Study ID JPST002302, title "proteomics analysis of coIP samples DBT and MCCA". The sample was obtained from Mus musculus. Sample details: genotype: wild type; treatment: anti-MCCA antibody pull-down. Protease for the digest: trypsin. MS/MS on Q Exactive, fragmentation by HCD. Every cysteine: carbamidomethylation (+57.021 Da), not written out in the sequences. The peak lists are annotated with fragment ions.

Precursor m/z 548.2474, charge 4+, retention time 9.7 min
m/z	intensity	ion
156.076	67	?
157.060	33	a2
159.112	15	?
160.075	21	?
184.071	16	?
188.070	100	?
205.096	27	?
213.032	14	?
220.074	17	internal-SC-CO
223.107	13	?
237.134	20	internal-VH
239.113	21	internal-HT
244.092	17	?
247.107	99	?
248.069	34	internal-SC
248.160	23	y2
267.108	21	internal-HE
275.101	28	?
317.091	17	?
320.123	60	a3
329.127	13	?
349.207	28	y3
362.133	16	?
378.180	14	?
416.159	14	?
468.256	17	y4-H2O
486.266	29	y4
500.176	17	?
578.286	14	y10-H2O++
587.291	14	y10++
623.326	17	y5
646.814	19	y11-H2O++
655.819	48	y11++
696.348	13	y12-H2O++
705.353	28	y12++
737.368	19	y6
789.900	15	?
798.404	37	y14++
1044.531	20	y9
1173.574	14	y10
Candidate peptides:
#1 N[-17.0265]SYSCSVVHEGLHNHHTTK: about even, 60%
Neutral mass: 2188.960 Da